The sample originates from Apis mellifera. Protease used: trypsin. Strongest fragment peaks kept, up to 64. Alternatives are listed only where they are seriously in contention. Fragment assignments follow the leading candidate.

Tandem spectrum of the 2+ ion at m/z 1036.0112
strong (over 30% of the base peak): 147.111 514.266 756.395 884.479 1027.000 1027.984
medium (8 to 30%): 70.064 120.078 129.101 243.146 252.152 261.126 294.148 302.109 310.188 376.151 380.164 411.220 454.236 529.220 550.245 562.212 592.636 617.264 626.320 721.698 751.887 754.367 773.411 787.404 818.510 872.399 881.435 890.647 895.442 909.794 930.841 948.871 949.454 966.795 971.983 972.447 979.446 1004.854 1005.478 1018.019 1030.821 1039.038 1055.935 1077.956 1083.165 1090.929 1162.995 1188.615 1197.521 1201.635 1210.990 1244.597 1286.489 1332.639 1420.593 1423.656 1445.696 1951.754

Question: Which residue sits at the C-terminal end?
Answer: Lysine (K).

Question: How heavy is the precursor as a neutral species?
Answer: Applying (m/z − 1.00728) × 2 yields 2070.008 Da.

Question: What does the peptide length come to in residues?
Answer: A total of 16 residues.

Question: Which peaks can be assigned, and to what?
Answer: 147.11 (y1+ +K), 310.19 (y2+ +Y), 411.22 (y3+ +T), 626.32 (y5+ +QS), 514.27 (b4+), 756.40 (b6+ +IE), 884.48 (b7+ +K), 1445.70 (b11+), 787.40 (b12++ +Q), 881.44 (b14++ +ST), 129.10 (y1-H2O+), 872.40 (b14-H2O++), 1027.00 (parent-H2O++), 70.06 (immonium P)

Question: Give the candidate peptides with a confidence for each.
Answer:
- ERIDIEKPYWDQSTYK - 0.95

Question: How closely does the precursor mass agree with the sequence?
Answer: Calculation gives m/z 1036.0102, hence an error of +1.0 ppm.

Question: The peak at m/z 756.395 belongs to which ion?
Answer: The peak at m/z 756.395 is b6+: the first 6 residues (ERIDIE), charge 1+.

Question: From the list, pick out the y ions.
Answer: y1, y2, y3 and y5.